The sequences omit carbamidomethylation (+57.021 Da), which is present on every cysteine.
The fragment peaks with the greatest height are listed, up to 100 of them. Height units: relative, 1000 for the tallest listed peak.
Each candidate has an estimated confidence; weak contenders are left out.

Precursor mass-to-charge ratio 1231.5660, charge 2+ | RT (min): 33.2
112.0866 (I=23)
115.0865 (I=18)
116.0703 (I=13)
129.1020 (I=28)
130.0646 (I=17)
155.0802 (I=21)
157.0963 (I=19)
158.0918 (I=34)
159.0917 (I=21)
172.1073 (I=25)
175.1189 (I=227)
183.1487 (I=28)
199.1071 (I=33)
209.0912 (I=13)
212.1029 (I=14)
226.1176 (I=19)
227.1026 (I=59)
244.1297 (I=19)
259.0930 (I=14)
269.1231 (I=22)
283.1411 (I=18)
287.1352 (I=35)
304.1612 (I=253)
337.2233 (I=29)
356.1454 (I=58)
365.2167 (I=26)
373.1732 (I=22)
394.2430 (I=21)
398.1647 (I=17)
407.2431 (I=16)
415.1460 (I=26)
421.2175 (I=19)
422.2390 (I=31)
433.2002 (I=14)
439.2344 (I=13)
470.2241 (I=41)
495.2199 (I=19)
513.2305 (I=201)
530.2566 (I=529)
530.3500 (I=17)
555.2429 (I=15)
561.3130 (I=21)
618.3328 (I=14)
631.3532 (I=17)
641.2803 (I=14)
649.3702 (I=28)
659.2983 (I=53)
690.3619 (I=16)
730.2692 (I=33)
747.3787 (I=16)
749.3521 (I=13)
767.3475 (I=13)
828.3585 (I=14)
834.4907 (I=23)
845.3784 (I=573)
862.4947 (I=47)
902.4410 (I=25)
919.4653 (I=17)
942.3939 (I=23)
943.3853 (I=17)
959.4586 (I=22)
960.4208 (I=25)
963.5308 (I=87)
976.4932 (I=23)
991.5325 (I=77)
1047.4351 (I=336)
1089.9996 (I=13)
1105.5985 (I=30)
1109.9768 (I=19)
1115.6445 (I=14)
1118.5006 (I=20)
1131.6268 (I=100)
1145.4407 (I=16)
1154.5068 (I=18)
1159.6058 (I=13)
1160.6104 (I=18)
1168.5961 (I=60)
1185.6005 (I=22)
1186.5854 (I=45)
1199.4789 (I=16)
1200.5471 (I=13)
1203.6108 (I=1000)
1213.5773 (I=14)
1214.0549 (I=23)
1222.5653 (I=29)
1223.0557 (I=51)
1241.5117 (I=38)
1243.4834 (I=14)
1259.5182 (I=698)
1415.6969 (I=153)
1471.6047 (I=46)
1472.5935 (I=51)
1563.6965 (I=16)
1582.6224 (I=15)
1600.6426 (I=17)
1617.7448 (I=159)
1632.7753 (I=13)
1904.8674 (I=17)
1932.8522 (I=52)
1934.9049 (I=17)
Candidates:
- GVAGPGPIGREPDPDSDWEPEER	0.99
Modified residues: none; Formula: C105H156N30O39; Monoisotopic mass: 2461.1146 Da; Error: +1.2 ppm; Bond coverage: 14 of 22
Ions assigned:
mz,ion
112.09,immonium R-NH3
129.10,a2
155.08,int. GP
157.10,b2
158.09,y1-NH3
159.09,immonium W
175.12,y1
199.11,int. EP-CO
209.09,int. EP-H2O
212.10,int. GPG
226.12,int. AGP
227.10,int. EP
259.09,int. EE
283.14,int. AGPG
287.14,y2-NH3
304.16,y2
356.15,int. EPE
365.22,int. PGPI
415.15,int. DPDS
421.22,b6-H2O
422.24,int. PGPIG
433.20,y3
439.23,b6
513.23,y4-NH3
530.26,y4
631.35,b8-H2O
641.28,y5-H2O
649.37,b8
659.30,y5
730.27,int. PDSDWE
828.36,y6-NH3
834.49,a10
845.38,y6
862.49,b10
942.39,y7-H2O
943.39,y7-NH3
960.42,y7
963.53,a11
991.53,b11
1047.44,y8
1145.44,y9-NH3
1185.60,b13-H2O
1186.59,b13-NH3
1203.61,b13
1222.57,p-H2O++
1223.06,p-NH3++
1241.51,y10-H2O
1259.52,y10
1415.70,b15
1471.60,y12
1582.62,y13-H2O
1600.64,y13
1617.74,b17
1904.87,a19
1932.85,b19

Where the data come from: The spectra were recorded with HCD fragmentation. Material: synthetic peptides.